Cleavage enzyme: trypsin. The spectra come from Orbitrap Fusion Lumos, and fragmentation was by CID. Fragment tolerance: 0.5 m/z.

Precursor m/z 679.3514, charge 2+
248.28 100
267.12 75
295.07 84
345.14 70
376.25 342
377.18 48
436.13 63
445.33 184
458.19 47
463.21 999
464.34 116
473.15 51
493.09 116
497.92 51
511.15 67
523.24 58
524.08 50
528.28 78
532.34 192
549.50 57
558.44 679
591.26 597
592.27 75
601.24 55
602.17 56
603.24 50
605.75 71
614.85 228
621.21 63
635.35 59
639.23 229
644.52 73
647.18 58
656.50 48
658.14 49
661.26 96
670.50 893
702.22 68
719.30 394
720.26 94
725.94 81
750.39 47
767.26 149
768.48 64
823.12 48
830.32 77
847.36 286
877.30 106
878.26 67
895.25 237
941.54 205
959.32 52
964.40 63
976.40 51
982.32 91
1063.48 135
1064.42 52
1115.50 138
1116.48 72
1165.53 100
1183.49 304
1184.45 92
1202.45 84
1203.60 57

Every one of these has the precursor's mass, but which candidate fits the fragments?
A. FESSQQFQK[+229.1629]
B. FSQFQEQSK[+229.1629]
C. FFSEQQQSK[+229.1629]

Choose C, FFSEQQQSK[+229.1629].

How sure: very high, 99%
Fragment annotation:
267.12  a(2)
295.07  b(2)
376.25  y(1)
377.18  y(1) 13C
463.21  y(2)
464.34  y(2) 13C
493.09  b(4)-H2O
511.15  b(4)
532.34  y(7)++
591.26  y(3)
592.27  y(3) 13C
605.75  y(8)++
621.21  b(5)-H2O
639.23  b(5)
670.50  parent-H2O++
702.22  y(4)-NH3
719.30  y(4)
720.26  y(4) 13C
767.26  b(6)
830.32  y(5)-NH3
847.36  y(5)
877.30  b(7)-H2O
895.25  b(7)
959.32  y(6)-NH3
964.40  b(8)-H2O
976.40  y(6)
982.32  b(8)
1063.48  y(7)
1064.42  y(7) 13C